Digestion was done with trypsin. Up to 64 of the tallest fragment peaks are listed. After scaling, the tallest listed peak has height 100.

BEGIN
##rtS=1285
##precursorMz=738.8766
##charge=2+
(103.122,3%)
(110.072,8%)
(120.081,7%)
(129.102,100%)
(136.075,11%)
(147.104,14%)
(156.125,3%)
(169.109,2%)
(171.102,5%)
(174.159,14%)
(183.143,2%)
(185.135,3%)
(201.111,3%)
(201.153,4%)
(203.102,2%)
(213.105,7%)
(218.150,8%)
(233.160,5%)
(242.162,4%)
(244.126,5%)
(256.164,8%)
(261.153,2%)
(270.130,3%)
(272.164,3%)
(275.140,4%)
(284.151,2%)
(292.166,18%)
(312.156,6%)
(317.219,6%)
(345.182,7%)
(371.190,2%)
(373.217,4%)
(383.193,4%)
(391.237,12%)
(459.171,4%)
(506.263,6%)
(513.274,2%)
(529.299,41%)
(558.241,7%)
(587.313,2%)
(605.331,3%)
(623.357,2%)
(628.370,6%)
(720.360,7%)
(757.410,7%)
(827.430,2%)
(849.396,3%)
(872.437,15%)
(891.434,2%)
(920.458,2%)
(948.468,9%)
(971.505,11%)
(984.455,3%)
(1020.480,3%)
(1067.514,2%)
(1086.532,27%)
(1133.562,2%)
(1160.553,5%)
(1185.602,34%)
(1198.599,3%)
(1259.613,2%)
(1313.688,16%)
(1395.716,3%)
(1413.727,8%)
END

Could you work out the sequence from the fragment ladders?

The 2+ precursor ion, m/z 738.8766, has neutral mass 1475.739 Da.

Reading the y ions from the C-terminus, with water plus a proton (19.018) as the start:
y2 218.150: +199.132 = possibly A + K
y3 317.219: +99.069 = V
y5 529.299: +212.080 = possibly D + P
y6 628.370: +99.071 = V
y7 757.410: +129.040 = E
y8 872.437: +115.027 = D
y9 971.505: +99.068 = V
y10 1086.532: +115.027 = D
y11 1185.602: +99.070 = V
y12 1313.688: +128.086 = K
From the final y ion to the full peptide (MH+): 163.06 = Y

For the b series, read from the N-terminus and start from a proton (1.007):
b2 292.166: +291.159 = possibly K + Y
b3 391.237: +99.071 = V
b4 506.263: +115.026 = D
b5 605.331: +99.068 = V
b6 720.360: +115.029 = D
b7 849.396: +129.036 = E
b8 948.468: +99.072 = V
b10 1160.553: +212.085 = possibly D + P
b11 1259.613: +99.060 = V
Gap between the last b ion and the whole peptide (MH+, less water): 199.12 = possibly A + K

Sequence with mass gaps: YKVDVDEV[212.085]V[199.132].

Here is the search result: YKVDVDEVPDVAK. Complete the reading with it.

212.085 Da is PD, whose residues add up to 212.080.
199.132 Da is AK, whose residues add up to 199.132.
Peptide mass: 1475.751 Da (calculated).

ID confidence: 0.90
Identified fragments:
218.150  y2
317.219  y3
529.299  y5
628.370  y6
757.410  y7
872.437  y8
971.505  y9
1086.532  y10
1185.602  y11
1313.688  y12
292.166  b2
391.237  b3
506.263  b4
605.331  b5
720.360  b6
849.396  b7
948.468  b8
1160.553  b10
1259.613  b11
129.102  y1-H2O
275.140  b2-NH3
587.313  b5-H2O
312.156  internal VPD
383.193  internal PDVA
459.171  internal DVDE
136.075  imm Y